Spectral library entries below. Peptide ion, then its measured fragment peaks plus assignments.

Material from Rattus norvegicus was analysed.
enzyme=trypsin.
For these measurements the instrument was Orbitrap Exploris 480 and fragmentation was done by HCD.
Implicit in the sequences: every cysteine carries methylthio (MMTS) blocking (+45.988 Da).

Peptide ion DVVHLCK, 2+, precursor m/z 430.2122
mz 110.07; rel 0.17; annotation Imm-H
mz 120.08; rel 0.16
mz 127.09; rel 0.03
mz 129.10; rel 0.41; annotation y(1)-H2O
mz 130.09; rel 0.13; annotation y(1)-NH3
mz 131.08; rel 0.02
mz 136.08; rel 0.05
mz 142.09; rel 0.04
mz 143.12; rel 0.02
mz 147.11; rel 0.16; annotation y(1)
mz 157.10; rel 0.06
mz 159.08; rel 0.03
mz 159.11; rel 0.02
mz 166.06; rel 0.03
mz 169.10; rel 0.04
mz 170.08; rel 0.02
mz 173.13; rel 0.21
mz 175.12; rel 0.07
mz 183.11; rel 0.02
mz 186.12; rel 0.07
mz 187.11; rel 1.00; annotation a(2)
mz 199.11; rel 0.03
mz 201.12; rel 0.12
mz 215.10; rel 0.26; annotation b(2)
mz 218.15; rel 0.04
mz 219.15; rel 0.05
mz 223.16; rel 0.04; annotation internal HL-CO
mz 227.10; rel 0.05
mz 229.12; rel 0.03
mz 237.13; rel 0.15; annotation internal VH
mz 248.16; rel 0.03
mz 251.15; rel 0.15; annotation internal HL
mz 256.14; rel 0.03
mz 273.63; rel 0.07; annotation y(4)++
mz 284.14; rel 0.03
mz 286.14; rel 0.03
mz 296.11; rel 0.10; annotation y(2)
mz 323.16; rel 0.13; annotation y(5)++
mz 350.22; rel 0.17; annotation internal VHL
mz 372.70; rel 0.03; annotation y(6)++
mz 373.21; rel 0.03
mz 400.15; rel 0.03; annotation internal HLC
mz 409.19; rel 0.19; annotation y(3)
mz 416.26; rel 0.05
mz 422.71; rel 0.12
mz 423.24; rel 0.02; annotation a(4)
mz 451.23; rel 0.08; annotation b(4)
mz 496.25; rel 0.03
mz 499.22; rel 0.03; annotation internal VHLC
mz 522.80; rel 0.03
mz 528.24; rel 0.03; annotation y(4)-H2O
mz 529.35; rel 0.05
mz 546.25; rel 0.27; annotation y(4)
mz 564.32; rel 0.04; annotation b(5)
mz 581.31; rel 0.02
mz 618.32; rel 0.05
mz 627.31; rel 0.02
mz 630.39; rel 0.04
mz 645.32; rel 0.41; annotation y(5)
mz 658.39; rel 0.09
mz 727.41; rel 0.03
mz 745.42; rel 0.15
mz 747.38; rel 0.04
mz 844.42; rel 0.07
Chance of being right: 0.99